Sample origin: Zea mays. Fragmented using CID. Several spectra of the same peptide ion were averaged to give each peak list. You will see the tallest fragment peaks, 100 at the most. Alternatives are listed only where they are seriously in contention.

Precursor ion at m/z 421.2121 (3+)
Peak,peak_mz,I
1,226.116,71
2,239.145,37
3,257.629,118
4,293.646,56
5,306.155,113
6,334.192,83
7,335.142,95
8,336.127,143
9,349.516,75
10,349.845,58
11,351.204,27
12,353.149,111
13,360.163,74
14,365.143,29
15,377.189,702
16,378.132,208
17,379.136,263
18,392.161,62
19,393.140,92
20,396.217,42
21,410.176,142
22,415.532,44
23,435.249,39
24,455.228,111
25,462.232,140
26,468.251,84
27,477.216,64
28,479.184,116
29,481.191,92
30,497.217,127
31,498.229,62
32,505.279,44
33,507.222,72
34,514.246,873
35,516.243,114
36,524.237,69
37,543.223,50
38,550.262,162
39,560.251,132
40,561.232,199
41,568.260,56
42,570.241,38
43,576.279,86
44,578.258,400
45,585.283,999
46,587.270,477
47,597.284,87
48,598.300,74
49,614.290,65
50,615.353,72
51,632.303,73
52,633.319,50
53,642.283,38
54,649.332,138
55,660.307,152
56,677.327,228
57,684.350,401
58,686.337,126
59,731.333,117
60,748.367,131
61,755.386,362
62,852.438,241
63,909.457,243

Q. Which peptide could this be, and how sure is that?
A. TNHGPAVAHAMR, probability 99%

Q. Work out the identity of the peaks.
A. 226.116 = GPA internal, 257.629 = y4^2, 306.155 = y2, 335.142 = b3-H2O, 336.127 = b3-NH3, 349.516 = y10^3, 349.845 = y10^3 M+1, 353.149 = b3, 360.163 = y3-NH3, 377.189 = y3, 392.161 = b4-H2O, 393.140 = b4-NH3, 410.176 = b4, 415.532 = prec-NH3^3, 455.228 = y9^2, 497.217 = y4-NH3, 498.229 = y4-NH3 M+1, 507.222 = b5, 514.246 = y4, 550.262 = a6, 560.251 = b6-H2O, 561.232 = b6-NH3, 568.260 = y5-NH3, 578.258 = b6, 585.283 = y5, 649.332 = a7, 660.307 = b7-NH3, 677.327 = b7, 684.350 = y6, 731.333 = b8-NH3, 748.367 = b8, 755.386 = y7, 852.438 = y8, 909.457 = y9